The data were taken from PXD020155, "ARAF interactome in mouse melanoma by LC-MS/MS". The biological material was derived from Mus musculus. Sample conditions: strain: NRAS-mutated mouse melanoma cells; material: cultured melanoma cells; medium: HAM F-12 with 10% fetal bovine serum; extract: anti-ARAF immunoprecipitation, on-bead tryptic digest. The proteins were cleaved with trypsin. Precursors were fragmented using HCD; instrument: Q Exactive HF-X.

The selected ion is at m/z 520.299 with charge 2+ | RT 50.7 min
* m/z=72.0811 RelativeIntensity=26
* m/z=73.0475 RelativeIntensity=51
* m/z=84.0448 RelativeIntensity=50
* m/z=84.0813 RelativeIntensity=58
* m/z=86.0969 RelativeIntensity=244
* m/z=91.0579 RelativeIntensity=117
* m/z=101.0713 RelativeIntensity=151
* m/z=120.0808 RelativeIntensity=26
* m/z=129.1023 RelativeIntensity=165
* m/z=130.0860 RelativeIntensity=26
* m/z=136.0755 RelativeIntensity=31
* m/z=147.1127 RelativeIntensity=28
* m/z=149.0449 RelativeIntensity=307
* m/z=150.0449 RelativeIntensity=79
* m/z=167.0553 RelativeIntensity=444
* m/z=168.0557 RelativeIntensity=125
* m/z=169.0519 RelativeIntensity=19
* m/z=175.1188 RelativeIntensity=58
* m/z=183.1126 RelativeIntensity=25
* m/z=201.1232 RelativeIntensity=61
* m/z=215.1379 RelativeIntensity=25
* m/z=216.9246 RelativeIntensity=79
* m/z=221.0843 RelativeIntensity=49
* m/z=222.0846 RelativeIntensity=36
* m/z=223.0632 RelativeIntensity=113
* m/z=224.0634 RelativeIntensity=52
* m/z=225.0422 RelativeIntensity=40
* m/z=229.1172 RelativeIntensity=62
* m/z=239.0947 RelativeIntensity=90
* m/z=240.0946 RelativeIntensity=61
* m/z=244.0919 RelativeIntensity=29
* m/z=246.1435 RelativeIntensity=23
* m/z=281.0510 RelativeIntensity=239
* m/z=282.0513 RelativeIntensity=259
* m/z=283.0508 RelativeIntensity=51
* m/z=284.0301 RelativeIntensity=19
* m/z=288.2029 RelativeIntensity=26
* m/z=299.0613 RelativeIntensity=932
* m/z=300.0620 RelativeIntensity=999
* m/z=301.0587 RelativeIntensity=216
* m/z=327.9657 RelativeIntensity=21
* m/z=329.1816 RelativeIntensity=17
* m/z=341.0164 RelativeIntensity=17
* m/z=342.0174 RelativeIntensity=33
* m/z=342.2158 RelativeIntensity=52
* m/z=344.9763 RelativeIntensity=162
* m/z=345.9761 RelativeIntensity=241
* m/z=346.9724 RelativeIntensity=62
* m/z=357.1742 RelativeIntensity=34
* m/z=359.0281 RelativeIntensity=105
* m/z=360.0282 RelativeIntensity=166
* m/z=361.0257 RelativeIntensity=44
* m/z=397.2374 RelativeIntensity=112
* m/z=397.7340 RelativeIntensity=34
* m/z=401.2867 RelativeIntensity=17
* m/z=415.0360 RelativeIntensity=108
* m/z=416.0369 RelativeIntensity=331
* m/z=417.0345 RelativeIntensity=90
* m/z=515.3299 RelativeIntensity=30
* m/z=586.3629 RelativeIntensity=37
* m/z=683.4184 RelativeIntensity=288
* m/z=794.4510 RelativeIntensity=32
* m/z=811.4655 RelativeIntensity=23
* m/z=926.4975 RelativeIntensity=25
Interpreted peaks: 84.0448 (immonium Q-NH3), 86.0969 (immonium L/I), 101.0713 (immonium Q), 175.1188 (y1), 201.1232 (a2), 229.1172 (b2), 288.2029 (y2), 329.1816 (a3), 342.2158 (y6 2+), 357.1742 (b3), 397.7340 (y7-NH3 2+), 401.2867 (y3), 515.3299 (y4), 586.3629 (y5), 683.4184 (y6), 794.4510 (y7-NH3), 811.4655 (y7), 926.4975 (y8)
Putative peptide: LDQPANLLR
Match probability: 90%
Share of listed intensity explained: 16% | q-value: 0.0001 | Residues the ladder does not order: none